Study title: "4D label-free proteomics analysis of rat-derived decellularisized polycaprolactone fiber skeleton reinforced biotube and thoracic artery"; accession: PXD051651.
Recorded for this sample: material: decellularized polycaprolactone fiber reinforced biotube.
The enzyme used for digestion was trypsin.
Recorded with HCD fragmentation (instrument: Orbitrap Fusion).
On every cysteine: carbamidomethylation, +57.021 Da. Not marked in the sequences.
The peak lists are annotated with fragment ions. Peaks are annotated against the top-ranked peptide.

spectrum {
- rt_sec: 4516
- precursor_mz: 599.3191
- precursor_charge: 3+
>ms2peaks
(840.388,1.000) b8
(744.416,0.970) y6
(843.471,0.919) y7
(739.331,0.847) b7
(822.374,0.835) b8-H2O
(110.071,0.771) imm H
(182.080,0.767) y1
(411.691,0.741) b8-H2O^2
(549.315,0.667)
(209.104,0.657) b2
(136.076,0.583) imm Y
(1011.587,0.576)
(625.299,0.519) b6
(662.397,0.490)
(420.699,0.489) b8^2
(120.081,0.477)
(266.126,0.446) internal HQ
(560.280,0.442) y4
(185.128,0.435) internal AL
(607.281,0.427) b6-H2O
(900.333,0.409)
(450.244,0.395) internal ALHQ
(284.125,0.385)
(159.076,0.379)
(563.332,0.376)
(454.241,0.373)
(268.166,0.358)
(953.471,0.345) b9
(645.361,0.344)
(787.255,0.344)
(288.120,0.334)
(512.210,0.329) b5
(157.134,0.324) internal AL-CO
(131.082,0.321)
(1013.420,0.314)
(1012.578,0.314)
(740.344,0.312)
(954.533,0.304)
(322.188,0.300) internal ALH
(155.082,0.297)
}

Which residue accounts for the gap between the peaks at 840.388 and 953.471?
Gap of 113.083 observed, consistent with residue mass 113.084 for leucine or isoleucine (L/I).

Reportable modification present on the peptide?
The answer is no.

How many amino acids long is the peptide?
Residue count: 16.

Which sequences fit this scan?
AHTDSLNTLVALHQLY
Probability correct: 90%

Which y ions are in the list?
y1, y4, y6 and y7.

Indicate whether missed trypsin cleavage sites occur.
No missed sites.

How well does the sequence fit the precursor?
The calculated m/z comes out at 599.3161, for an error of +5.0 ppm.

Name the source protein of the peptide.
Plexin-B2 (Plxnb2, A6K7K6), residues 1783 to 1798.